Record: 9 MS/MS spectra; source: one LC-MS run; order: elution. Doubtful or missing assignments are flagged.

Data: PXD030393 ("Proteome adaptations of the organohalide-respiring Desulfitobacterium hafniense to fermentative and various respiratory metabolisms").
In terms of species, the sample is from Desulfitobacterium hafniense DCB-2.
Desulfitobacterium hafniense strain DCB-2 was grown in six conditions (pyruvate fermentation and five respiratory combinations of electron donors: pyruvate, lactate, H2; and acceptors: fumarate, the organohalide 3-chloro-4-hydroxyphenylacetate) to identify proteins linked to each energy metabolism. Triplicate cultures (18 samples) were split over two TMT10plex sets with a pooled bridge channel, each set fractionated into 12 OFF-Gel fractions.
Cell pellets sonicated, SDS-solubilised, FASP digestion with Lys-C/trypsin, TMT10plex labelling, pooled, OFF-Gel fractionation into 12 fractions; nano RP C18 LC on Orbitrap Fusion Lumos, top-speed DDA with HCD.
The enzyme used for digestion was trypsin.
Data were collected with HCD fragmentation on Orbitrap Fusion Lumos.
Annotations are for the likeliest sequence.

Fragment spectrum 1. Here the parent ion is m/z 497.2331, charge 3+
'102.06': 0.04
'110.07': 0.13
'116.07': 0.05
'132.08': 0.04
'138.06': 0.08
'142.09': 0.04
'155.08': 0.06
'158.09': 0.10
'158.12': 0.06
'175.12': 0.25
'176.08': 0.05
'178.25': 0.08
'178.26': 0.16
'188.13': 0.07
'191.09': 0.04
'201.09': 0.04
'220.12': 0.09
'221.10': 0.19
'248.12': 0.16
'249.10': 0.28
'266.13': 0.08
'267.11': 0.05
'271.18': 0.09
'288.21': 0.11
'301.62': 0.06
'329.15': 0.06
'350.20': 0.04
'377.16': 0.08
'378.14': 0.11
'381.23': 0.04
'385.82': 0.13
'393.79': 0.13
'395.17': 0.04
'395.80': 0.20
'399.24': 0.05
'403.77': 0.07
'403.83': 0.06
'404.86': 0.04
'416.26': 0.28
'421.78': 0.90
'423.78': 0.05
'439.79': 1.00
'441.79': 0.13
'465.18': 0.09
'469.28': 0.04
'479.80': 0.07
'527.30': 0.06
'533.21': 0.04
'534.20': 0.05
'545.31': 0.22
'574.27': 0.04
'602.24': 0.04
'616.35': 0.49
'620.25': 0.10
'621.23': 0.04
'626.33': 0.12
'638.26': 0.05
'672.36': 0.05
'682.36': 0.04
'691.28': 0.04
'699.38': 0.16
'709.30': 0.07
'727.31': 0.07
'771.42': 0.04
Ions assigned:
y1	175.12
y2	288.21
y3	416.26
y4	545.31
y5	616.35
b2	266.13
b3	395.17
b7	727.31
y1-NH3	158.09
y2-NH3	271.18
y3-NH3	399.24
y4-H2O	527.30
y6-CH4SO	699.38
b2-H2O	248.12
b2-NH3	249.10
b3-H2O	377.16
b3-NH3	378.14
b4-NH3	465.18
b6-H2O	638.26
b7-H2O	709.30
AEQ internal	329.15
imm E	102.06
imm H	110.07
Sequence: QHESSSAM[Oxidation]AEQLR
Probability correct: 0.99
Elemental formula: C58H96N20O24S; Error: +9.9 ppm; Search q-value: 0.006; Protein: Phage shock protein A, PspA (Dhaf_3317, B8G2I5); Residues: 107-119; Precursor neutral mass: 1488.677 Da

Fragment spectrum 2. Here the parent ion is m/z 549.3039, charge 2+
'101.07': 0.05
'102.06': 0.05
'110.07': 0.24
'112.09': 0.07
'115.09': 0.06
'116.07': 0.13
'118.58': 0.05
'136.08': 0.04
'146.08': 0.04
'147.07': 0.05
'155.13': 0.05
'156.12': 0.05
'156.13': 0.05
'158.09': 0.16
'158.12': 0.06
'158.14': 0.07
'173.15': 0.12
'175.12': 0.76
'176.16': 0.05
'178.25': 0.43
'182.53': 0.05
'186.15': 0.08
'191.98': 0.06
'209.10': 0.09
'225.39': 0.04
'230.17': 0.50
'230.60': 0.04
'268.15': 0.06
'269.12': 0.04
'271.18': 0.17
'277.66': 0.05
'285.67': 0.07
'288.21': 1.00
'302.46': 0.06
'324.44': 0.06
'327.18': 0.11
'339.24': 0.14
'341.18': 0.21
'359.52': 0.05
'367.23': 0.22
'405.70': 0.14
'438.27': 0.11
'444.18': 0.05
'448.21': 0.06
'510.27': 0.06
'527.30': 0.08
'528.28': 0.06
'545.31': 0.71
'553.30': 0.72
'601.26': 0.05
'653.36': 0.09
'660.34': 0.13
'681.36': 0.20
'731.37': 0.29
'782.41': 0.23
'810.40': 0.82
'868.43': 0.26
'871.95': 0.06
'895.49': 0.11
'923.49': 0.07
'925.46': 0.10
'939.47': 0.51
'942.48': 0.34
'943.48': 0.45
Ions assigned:
y1	175.12
y2	288.21
y4	545.31
y5	660.34
y6	731.37
b1	367.23
b2	438.27
b3	553.30
b4	681.36
b4++	341.18
b5	810.40
b5++	405.70
b6	923.49
y1-NH3	158.09
y2-NH3	271.18
y4-H2O	527.30
y4-NH3	528.28
a1	339.24
a4	653.36
a5	782.41
ADQQ[Deamidated] internal	444.18
imm Q	101.07
imm H	110.07
imm R-NH3	112.09
cleaved tag	230.17
Sequence: [TMT6plex]-HADQQ[Deamidated]IR
Probability correct: 0.99
Elemental formula: C43[13C]4H77N14[15N]O15; Error: +9.5 ppm; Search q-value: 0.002; Protein: Large ribosomal subunit protein uL1 (rplA, B8G1V1); Residues: 54-60; Precursor neutral mass: 1096.593 Da

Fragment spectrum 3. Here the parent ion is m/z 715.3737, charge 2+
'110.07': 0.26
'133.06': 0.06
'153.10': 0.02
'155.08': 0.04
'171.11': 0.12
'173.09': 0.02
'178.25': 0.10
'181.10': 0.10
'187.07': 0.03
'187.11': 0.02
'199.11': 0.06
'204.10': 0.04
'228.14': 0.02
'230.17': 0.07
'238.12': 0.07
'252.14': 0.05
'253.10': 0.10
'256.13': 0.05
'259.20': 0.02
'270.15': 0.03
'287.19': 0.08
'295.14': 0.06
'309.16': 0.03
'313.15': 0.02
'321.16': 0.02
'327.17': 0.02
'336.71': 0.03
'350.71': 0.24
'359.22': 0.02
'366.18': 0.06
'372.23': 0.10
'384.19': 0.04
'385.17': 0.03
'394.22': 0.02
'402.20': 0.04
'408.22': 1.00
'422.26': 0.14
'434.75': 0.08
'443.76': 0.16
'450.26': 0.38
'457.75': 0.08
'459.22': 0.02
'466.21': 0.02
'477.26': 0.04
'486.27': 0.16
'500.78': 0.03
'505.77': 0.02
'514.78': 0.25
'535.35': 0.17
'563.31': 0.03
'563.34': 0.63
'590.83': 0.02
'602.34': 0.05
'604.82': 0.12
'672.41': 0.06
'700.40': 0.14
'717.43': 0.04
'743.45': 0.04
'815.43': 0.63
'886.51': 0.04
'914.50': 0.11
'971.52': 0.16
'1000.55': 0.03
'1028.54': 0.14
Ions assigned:
y1	133.06
y2	204.10
y4	402.20
y5	459.22
b1	287.19
b2	450.26
b3	563.34
b4	700.40
b5	815.43
b6	914.50
b6++	457.75
b7	971.52
b7++	486.27
b8	1028.54
b8++	514.78
b9++	563.31
y2-NH3	187.07
y4-H2O	384.19
y4-NH3	385.17
b7-H2O++	477.26
b8-H2O++	505.77
b10-H2O++	604.82
a1	259.20
a2	422.26
a3	535.35
a4	672.41
a6	886.51
a8	1000.55
GP internal	155.08
PT-CO internal	171.11
TA internal	173.09
PT-H2O internal	181.10
PT internal	199.11
GPT-H2O internal	238.12
PTA-H2O internal	252.14
HD internal	253.10
GPT internal	256.13
PTA internal	270.15
GGPT internal	313.15
GPTA internal	327.17
IHD internal	366.18
imm H	110.07
cleaved tag	230.17
Sequence: [TMT6plex]-GYIHDVGGPTAN
Probability correct: 0.99
Elemental formula: C60[13C]4H97N16[15N]O20; Error: +9.0 ppm; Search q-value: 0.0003; Protein: Radical SAM domain protein (Dhaf_3126, B8G088); Residues: 351-362; Precursor neutral mass: 1428.733 Da

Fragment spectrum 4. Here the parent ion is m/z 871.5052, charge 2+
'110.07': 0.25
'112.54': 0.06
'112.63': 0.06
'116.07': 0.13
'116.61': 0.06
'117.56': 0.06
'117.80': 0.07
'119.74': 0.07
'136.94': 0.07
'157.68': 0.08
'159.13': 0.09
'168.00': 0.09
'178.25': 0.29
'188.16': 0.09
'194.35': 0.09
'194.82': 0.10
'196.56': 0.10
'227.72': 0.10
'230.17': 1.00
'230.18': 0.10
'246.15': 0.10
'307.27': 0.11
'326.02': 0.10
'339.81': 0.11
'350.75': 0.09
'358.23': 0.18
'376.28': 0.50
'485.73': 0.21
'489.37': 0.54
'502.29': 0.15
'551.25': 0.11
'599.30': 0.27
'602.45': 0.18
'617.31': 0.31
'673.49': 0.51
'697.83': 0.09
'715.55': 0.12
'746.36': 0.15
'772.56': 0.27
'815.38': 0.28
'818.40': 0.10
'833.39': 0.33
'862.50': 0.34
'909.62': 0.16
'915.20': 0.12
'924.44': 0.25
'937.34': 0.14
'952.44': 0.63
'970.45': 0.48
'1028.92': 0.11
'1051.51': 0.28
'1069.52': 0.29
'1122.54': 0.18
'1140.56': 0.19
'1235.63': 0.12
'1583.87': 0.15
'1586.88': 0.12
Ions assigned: no ion series assigned
Sequence: unassigned
Precursor neutral mass: 1740.996 Da

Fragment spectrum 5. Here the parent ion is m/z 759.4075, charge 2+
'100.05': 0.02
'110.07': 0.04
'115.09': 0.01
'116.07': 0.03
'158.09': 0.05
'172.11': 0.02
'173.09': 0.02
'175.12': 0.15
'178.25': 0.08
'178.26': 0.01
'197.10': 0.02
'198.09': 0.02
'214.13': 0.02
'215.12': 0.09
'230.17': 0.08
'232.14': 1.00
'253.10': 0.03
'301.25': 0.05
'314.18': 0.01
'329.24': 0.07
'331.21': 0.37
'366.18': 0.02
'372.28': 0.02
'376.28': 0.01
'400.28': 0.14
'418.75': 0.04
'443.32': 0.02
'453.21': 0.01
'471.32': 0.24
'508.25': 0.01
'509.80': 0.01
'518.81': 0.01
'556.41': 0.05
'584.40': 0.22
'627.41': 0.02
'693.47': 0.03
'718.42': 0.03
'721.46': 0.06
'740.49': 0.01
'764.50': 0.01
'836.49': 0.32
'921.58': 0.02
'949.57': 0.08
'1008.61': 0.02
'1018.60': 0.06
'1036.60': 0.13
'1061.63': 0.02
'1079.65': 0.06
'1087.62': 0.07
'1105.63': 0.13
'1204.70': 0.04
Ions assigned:
y1	175.12
y2	232.14
y3	331.21
b1	329.24
b2	400.28
b3	471.32
b4	584.40
b5	721.46
b6	836.49
b6++	418.75
b7	949.57
b8	1036.60
b8++	518.81
y1-NH3	158.09
y2-H2O	214.13
y2-NH3	215.12
y3-NH3	314.18
b8-H2O	1018.60
b8-H2O++	509.80
a1	301.25
a2	372.28
a3	443.32
a4	556.41
a5	693.47
a7	921.58
a8	1008.61
HD internal	253.10
IHD internal	366.18
HDIS internal	453.21
imm H	110.07
cleaved tag	230.17
Sequence: [TMT6plex]-VAAIHDISC[Trioxidation]VGR
Probability correct: 0.90
Elemental formula: C60[13C]4H109N18[15N]O21S; Error: +8.8 ppm; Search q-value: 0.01; Protein: pyridoxal kinase (Dhaf_2653, B8FW67); Residues: 7-18; Precursor neutral mass: 1516.800 Da

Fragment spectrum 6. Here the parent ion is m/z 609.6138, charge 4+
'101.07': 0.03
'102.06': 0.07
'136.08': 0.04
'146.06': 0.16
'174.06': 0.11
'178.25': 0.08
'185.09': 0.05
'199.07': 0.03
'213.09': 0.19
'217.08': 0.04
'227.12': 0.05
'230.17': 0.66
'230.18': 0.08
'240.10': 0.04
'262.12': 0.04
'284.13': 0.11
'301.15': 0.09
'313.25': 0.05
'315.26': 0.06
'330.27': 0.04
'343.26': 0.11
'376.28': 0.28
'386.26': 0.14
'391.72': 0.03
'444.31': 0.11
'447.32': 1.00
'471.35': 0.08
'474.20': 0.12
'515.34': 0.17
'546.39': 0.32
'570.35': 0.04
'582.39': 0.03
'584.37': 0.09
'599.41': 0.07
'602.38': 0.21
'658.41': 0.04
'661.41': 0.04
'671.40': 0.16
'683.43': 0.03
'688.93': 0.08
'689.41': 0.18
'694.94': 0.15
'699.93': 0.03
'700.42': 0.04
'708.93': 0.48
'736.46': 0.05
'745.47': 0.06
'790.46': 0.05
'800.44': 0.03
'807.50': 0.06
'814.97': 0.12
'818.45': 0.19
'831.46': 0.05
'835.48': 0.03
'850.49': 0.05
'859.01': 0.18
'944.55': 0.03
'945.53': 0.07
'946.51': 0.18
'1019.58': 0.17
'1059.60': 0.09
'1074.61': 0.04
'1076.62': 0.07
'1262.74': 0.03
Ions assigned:
y1	376.28
y2	447.32
y3	546.39
y4	736.46
y5	807.50
y7	1019.58
y8++	688.93
y9++	745.47
b1	343.26
b2	444.31
b3	515.34
b4	602.38
b5	689.41
b6	818.45
b7	946.51
b8	1059.60
b9++	708.93
b11++	814.97
b12++	850.49
b13++	945.53
b4-H2O	584.37
b5-H2O	671.40
b6-H2O	800.44
b9-H2O++	699.93
b9-NH3++	700.42
a1	315.26
a5	661.41
a6	790.46
PD-CO internal	185.09
SE-H2O internal	199.07
PD internal	213.09
SE internal	217.08
AW[Trp->Kynurenin] internal	262.12
PDA internal	284.13
LK[TMT6plex] internal	471.35
PDAW[Trp->Kynurenin] internal	474.20
K[TMT6plex]PD internal	570.35
QLK[TMT6plex] internal	599.41
LK[TMT6plex]PD internal	683.43
imm Q	101.07
imm E	102.06
cleaved tag	230.17
Sequence: [TMT6plex]-ITASSEQLK[TMT6plex]PDAW[Trp->Kynurenin]VAK[TMT6plex]
Probability correct: 0.90
Elemental formula: C101[13C]12H186N23[15N]3O32; Error: +9.1 ppm; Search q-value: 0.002; Protein: Rhodanese domain protein (Dhaf_1513, B8FP40); Residues: 181-196; Precursor neutral mass: 2434.426 Da

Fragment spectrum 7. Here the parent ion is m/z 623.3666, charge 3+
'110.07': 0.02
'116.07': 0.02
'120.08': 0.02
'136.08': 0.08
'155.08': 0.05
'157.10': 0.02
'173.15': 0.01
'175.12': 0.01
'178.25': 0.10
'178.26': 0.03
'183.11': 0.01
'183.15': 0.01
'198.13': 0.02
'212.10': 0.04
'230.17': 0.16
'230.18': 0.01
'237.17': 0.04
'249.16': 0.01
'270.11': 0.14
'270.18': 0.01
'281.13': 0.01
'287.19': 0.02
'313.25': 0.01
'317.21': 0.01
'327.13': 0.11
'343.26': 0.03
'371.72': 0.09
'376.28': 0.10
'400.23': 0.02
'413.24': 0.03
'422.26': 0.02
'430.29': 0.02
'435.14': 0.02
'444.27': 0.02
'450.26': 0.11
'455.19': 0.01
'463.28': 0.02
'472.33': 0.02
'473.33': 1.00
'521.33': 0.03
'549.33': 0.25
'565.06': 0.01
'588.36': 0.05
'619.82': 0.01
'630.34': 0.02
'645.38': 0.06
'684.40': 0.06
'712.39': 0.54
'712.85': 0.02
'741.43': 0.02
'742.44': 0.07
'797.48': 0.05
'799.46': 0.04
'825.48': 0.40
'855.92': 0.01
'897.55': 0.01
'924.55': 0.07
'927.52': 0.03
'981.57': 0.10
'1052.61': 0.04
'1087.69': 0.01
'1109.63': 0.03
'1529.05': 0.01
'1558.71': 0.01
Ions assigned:
y1	376.28
y2	473.33
y2++	237.17
b1	287.19
b2	450.26
b3	549.33
b4	712.39
b5	825.48
b6	924.55
b7	981.57
b8	1052.61
b9	1109.63
a2	422.26
a3	521.33
a4	684.40
a5	797.48
GP internal	155.08
VG internal	157.10
GPG internal	212.10
LVG internal	270.18
imm Y	136.08
cleaved tag	230.17
Sequence: [TMT6plex]-GYVYLVGAGPGEPK[TMT6plex] picked at isotope +3
Probability correct: 0.99
Elemental formula: C82[13C]8H139N17[15N]2O23; Protein: uroporphyrinogen-III C-methyltransferase (Dhaf_0701, B8FVX9); Residues: 4-17; Precursor neutral mass: 1867.078 Da (M+3 peak)

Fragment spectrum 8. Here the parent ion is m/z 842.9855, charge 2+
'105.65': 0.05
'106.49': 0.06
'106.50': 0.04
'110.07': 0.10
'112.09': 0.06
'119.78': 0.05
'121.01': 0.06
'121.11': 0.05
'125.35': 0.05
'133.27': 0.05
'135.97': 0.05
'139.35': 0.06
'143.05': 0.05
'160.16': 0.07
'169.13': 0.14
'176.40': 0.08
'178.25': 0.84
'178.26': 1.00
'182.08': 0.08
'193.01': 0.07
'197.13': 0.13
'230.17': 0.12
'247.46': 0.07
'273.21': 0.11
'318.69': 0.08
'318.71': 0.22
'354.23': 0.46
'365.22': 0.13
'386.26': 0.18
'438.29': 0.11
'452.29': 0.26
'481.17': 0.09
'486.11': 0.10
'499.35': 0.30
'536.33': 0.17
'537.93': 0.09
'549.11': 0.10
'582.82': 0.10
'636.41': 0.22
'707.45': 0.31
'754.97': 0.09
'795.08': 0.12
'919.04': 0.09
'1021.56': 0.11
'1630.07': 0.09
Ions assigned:
y1	182.08
b2	386.26
b3	499.35
b4	636.41
b5	707.45
b7++	452.29
b9-H2O++	536.33
imm H	110.07
cleaved tag	230.17
Sequence: [TMT6plex]-GVIHAPVVSVVTDY
Probability correct: 0.90
Elemental formula: C75[13C]4H126N17[15N]O22; Error: +9.8 ppm; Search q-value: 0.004; Protein: Monogalactosyldiacylglycerol synthase (Dhaf_4379, B8FVI2); Residues: 127-140; Precursor neutral mass: 1683.956 Da

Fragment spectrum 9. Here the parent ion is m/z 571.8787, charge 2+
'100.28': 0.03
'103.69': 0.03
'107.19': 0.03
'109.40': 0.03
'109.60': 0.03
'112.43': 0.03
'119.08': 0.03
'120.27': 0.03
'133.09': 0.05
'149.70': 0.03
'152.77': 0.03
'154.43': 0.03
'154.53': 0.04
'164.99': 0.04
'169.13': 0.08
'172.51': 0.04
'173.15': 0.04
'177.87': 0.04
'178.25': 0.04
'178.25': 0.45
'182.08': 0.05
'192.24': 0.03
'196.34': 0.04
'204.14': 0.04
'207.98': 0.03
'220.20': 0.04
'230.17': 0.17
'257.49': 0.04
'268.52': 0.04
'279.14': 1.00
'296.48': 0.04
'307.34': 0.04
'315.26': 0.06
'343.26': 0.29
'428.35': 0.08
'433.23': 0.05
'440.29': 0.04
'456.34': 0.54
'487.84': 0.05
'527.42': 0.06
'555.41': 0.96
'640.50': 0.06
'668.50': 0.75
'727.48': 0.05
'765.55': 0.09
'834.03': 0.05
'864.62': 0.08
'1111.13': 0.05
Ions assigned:
y1	182.08
y2	279.14
b1	343.26
b2	456.34
b3	555.41
b4	668.50
b5	765.55
b6	864.62
a1	315.26
a2	428.35
a3	527.42
a4	640.50
cleaved tag	230.17
Sequence: [TMT6plex]-IIVIPVPY
Probability correct: 0.99
Elemental formula: C55[13C]4H96N9[15N]O12; Error: +10.0 ppm; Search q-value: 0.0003; Protein: Putative serine protein kinase, PrkA (Dhaf_3006, B8FYV6); Residues: 315-322; Precursor neutral mass: 1141.743 Da